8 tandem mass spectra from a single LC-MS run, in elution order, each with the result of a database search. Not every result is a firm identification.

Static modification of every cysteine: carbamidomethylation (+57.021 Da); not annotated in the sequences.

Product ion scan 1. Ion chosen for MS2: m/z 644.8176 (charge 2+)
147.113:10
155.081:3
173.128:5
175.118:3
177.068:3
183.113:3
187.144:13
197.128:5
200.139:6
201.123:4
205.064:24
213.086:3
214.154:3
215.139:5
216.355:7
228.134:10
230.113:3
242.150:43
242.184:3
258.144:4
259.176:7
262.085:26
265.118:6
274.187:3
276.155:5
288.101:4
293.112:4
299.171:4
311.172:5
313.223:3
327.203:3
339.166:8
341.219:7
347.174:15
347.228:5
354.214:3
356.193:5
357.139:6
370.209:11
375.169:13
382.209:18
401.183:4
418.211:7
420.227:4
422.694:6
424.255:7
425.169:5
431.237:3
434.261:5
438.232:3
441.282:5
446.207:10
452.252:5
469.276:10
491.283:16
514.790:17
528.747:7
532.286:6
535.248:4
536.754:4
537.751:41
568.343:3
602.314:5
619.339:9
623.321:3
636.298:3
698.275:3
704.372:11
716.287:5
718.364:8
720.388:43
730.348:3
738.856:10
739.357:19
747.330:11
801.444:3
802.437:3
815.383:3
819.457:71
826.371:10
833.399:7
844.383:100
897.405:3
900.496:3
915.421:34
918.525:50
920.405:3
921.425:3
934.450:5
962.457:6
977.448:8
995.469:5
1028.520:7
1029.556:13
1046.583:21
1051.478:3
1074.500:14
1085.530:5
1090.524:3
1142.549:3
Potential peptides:
#1 TLPGSDWTANAR | very likely, 90%
Calculated monoisotopic mass: 1287.6208 Da; Intensity explained: 13%; Observed mass: 1287.621 Da
Marked peaks:
* 175.118 = y1
* 431.237 = y4
* 532.286 = y5
* 718.364 = y6
* 833.399 = y7
* 977.448 = y9
* 1074.500 = y10
* 537.751 = y10 2+
* 215.139 = b2
* 815.383 = y7-H2O
* 528.747 = y10-H2O 2+
* 197.128 = b2-H2O
* 438.232 = b5-H2O
* 187.144 = a2
* 636.298 = precursor-NH3 2+
Another precursor seems to contribute: GAIQVVTQGSSLK (2+), giving y1 147.113, b3 242.150, y3 347.228, b4 370.209, y4 434.261, b5 469.276, y5 491.283, b6 568.343, y6 619.339, y7 720.388, y8 819.457, y9 918.525, y10 1046.583

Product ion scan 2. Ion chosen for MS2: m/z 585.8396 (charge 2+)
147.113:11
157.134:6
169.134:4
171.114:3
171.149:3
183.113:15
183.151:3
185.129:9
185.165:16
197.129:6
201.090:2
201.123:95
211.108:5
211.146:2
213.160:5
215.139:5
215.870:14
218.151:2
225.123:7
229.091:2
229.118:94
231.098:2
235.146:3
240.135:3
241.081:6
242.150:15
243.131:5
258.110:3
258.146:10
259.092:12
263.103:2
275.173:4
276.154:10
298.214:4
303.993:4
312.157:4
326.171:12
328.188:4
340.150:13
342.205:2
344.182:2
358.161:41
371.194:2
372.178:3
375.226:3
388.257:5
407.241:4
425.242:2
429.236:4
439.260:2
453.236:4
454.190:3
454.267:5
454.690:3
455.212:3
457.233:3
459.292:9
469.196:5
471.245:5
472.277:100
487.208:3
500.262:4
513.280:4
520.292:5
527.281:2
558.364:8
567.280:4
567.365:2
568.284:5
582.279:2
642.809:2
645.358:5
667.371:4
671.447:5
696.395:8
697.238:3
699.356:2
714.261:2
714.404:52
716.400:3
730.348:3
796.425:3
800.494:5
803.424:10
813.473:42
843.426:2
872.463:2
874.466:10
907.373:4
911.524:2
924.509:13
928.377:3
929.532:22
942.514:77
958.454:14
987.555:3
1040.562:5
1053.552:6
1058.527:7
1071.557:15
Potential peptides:
#1 LQEEIVALQK | very likely, 90%
Calculated monoisotopic mass: 1169.6656 Da; Intensity explained: 12%; Observed mass: 1169.665 Da
Marked peaks:
* 147.113 = y1
* 275.173 = y2
* 388.257 = y3
* 459.292 = y4
* 558.364 = y5
* 671.447 = y6
* 800.494 = y7
* 929.532 = y8
* 242.150 = b2
* 371.194 = b3
* 258.146 = y2-NH3
* 911.524 = y8-H2O
* 1040.562 = y9-NH3
* 520.292 = y9-H2O 2+
* 225.123 = b2-NH3
Another precursor seems to contribute: VEEVELPVEK (2+), giving b2 229.118, y2 276.154, b3 358.161, y3 375.226, b4 457.233, y4 472.277, b6 699.356, y6 714.404, y7 813.473, y8 942.514, y9 1071.557

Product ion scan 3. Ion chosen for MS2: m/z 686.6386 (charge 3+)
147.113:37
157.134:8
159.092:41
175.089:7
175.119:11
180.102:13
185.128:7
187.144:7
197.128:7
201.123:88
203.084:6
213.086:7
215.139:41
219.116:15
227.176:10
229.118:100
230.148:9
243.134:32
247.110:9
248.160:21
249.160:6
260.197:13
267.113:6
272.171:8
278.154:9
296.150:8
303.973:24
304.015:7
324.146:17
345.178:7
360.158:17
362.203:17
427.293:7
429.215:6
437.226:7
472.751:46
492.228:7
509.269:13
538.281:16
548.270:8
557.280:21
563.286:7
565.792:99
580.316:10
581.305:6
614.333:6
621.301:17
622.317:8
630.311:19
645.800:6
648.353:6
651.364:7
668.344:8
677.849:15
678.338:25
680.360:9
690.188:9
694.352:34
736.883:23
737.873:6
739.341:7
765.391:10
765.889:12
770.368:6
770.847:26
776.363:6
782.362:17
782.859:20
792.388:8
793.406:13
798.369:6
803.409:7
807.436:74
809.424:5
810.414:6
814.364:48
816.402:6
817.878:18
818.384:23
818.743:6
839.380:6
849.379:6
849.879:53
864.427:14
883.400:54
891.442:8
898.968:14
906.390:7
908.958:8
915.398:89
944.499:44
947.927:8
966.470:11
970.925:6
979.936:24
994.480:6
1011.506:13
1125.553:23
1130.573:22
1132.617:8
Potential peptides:
#1 VEMASGEERAEALEM(+15.99)MMK | toss-up, 60%
#2 VEMASGEERAEALEMM(+15.99)MK | long shot, 30%
Positional isomers that this scan does not fully resolve.
Observed mass: 2056.894 Da
Marked peaks for the leading candidate:
* 147.113 = y1
* 278.154 = y2
* 770.847 = y13 2+
* 814.364 = y14 2+
* 849.879 = y15 2+
* 915.398 = y16 2+
* 229.118 = b2
* 360.158 = b3
* 492.228 = y4-CH4SO
* 782.362 = y14-CH4SO 2+
* 817.878 = y15-CH4SO 2+
* 883.400 = y16-CH4SO 2+
* 906.390 = y16-H2O 2+
* 970.925 = y17-H2O 2+
* 201.123 = a2
* 782.859 = y14-CH4SO 2+ isotope
* 818.384 = y15-CH4SO 2+ isotope

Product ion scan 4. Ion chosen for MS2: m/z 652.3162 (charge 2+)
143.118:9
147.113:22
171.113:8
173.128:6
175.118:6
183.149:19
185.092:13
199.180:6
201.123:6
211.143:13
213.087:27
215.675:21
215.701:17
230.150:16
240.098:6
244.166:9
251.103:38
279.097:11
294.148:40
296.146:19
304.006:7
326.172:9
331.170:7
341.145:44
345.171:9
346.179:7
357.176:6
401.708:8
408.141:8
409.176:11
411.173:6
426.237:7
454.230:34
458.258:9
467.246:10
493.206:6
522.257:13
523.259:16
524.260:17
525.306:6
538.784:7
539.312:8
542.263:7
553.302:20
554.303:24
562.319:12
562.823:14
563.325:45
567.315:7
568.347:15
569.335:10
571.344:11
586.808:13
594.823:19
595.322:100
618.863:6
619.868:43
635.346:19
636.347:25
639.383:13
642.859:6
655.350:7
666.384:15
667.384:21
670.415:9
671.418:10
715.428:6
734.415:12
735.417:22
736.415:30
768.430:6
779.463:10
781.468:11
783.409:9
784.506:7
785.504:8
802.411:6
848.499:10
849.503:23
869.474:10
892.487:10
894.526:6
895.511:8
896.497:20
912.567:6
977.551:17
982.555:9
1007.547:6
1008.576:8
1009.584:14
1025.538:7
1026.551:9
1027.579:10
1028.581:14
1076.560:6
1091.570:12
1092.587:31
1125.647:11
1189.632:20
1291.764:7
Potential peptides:
#1 DYELQLMTYK | very likely, 90%
Calculated monoisotopic mass: 1302.6166 Da; Intensity explained: 10%; Observed mass: 1302.618 Da
Marked peaks:
* 147.113 = y1
* 542.263 = y4
* 655.350 = y5
* 783.409 = y6
* 896.497 = y7
* 1025.538 = y8
* 279.097 = b2
* 408.141 = b3
* 524.260 = y4-H2O
* 251.103 = a2
Another precursor seems to contribute: IPDQLVILDM(+15.99)K (2+), giving b2 211.143, y2 294.148, b3 326.172, y3 409.176, b4 454.230, y4 522.257, b5 567.315, y5 635.346, b6 666.384, y6 734.415, b7 779.463

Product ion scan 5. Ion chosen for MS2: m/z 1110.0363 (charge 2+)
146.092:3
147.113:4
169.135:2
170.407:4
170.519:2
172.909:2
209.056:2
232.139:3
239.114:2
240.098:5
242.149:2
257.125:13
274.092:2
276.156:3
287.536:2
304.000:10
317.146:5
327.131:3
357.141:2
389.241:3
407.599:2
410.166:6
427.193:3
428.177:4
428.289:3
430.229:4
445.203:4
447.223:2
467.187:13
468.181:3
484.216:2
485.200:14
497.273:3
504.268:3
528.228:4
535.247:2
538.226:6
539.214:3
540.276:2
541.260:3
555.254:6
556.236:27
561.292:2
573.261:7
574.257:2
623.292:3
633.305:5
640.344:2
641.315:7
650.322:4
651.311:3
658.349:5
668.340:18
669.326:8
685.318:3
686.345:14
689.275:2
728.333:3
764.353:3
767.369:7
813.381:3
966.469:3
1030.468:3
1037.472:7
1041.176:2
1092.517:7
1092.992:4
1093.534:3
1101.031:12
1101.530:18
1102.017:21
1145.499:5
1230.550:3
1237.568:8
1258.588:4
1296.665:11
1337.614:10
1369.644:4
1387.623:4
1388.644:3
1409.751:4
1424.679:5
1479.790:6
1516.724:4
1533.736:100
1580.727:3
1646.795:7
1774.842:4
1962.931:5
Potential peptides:
#1 QQSTGAIPVTQACLMEDIEK | near certain, 99%
Calculated monoisotopic mass: 2218.0610 Da; Intensity explained: 60%; Observed mass: 2218.058 Da
Marked peaks:
* 147.113 = y1
* 276.156 = y2
* 389.241 = y3
* 504.268 = y4
* 633.305 = y5
* 764.353 = y6
* 1037.472 = y8
* 1337.614 = y11
* 1533.736 = y13
* 767.369 = y13 2+
* 1646.795 = y14
* 1774.842 = y16
* 1962.931 = y18
* 257.125 = b2
* 445.203 = b4
* 573.261 = b6
* 686.345 = b7
* 1516.724 = y13-NH3
* 239.114 = b2-H2O
* 240.098 = b2-NH3
* 327.131 = b3-NH3
* 427.193 = b4-H2O
* 428.177 = b4-NH3
* 484.216 = b5-H2O
* 485.200 = b5-NH3
* 555.254 = b6-H2O
* 556.236 = b6-NH3
* 668.340 = b7-H2O
* 669.326 = b7-NH3
* 658.349 = a7
* 1101.031 = precursor-H2O 2+
* 1101.530 = precursor-NH3 2+
* 242.149 = int. GAI
* 317.146 = int. QST
* 497.273 = int. PVTQA

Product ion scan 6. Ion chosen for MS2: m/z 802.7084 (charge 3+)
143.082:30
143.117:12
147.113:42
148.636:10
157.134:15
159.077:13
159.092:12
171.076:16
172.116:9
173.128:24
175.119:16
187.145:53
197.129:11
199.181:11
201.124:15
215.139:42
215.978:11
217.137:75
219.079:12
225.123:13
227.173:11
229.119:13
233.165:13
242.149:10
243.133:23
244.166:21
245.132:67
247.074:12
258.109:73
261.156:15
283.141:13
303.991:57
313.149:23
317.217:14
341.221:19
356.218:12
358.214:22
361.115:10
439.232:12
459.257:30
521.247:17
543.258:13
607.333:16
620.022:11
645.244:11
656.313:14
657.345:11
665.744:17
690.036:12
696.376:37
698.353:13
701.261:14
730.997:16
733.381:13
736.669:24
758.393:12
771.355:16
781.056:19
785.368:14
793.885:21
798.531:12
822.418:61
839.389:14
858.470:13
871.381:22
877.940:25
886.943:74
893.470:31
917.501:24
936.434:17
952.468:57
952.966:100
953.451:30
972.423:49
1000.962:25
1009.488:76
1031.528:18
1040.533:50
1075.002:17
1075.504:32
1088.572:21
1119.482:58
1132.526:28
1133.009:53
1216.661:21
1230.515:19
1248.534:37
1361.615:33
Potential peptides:
#1 AADMNMEEEEELRQNLWGLK | very likely, 90%
Calculated monoisotopic mass: 2405.0991 Da; Intensity explained: 31%; Observed mass: 2405.103 Da
Marked peaks:
* 147.113 = y1
* 317.217 = y3
* 858.470 = y7
* 822.418 = y13 2+
* 886.943 = y14 2+
* 952.468 = y15 2+
* 1009.488 = y16 2+
* 1075.002 = y17 2+
* 1132.526 = y18 2+
* 143.082 = b2
* 258.109 = b3
* 877.940 = y14-H2O 2+
* 1000.962 = y16-NH3 2+
* 361.115 = int. DMN
* 159.092 = Imm-W
* 952.966 = y15 2+ isotope
* 1075.504 = y17 2+ isotope

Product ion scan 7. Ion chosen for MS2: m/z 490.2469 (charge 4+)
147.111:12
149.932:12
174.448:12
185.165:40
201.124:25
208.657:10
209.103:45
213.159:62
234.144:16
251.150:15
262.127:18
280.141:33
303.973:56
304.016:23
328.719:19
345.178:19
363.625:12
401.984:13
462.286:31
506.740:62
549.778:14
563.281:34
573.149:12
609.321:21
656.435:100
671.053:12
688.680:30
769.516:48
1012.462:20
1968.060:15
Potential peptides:
#1 HLMRPDFDLLEDIESK | very likely, 90%
Calculated monoisotopic mass: 1956.9615 Da; Intensity explained: 21%; Observed mass: 1956.958 Da
Marked peaks:
* 147.111 = y1
* 234.144 = y2
* 251.150 = b2
* 1012.462 = b8
* 506.740 = b8 2+
* 563.281 = b9 2+
* 345.178 = y3-H2O

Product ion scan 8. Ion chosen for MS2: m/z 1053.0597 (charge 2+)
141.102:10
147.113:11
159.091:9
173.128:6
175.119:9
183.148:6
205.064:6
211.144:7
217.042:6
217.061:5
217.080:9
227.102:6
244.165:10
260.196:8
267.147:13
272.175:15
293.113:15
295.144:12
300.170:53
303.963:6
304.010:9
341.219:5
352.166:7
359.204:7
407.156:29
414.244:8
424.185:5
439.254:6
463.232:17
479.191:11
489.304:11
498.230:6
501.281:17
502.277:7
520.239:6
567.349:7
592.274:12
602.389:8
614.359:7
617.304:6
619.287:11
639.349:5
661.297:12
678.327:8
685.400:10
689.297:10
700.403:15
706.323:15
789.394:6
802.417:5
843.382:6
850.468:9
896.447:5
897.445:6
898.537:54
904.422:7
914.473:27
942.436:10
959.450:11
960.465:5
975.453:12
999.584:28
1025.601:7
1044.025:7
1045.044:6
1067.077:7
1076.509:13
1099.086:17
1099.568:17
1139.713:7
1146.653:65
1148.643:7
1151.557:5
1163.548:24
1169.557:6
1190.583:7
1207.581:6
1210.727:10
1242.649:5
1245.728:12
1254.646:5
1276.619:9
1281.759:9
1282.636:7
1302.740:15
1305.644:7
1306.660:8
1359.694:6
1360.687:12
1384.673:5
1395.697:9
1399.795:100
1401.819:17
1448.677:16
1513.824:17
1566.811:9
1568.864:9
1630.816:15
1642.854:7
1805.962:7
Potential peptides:
#1 LWYENPGVFTPAQLTQIK | near certain, 99%
Calculated monoisotopic mass: 2104.0993 Da; Intensity explained: 49%; Observed mass: 2104.105 Da
Marked peaks:
* 147.113 = y1
* 260.196 = y2
* 489.304 = y4
* 602.389 = y5
* 898.537 = y8
* 999.584 = y9
* 1146.653 = y10
* 1245.728 = y11
* 1302.740 = y12
* 1399.795 = y13
* 700.403 = y13 2+
* 1513.824 = y14
* 1642.854 = y15
* 1805.962 = y16
* 300.170 = b2
* 463.232 = b3
* 592.274 = b4
* 706.323 = b5
* 959.450 = b8
* 1207.581 = b10
* 614.359 = y11-H2O 2+
* 689.297 = b5-NH3
* 843.382 = b7-NH3
* 942.436 = b8-NH3
* 272.175 = a2
* 678.327 = a5
* 293.113 = int. YE
* 407.156 = int. YEN
* 479.191 = int. WYE
* 639.349 = int. PAQLTQ
* 159.091 = Imm-W

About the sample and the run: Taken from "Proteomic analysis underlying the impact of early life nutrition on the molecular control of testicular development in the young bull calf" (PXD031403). Organism(s): Bos taurus. Conditions of this sample: material: testes parenchyma. Digestion was done with trypsin. Mass spectrometer: Q Exactive. Fragmentation method: HCD.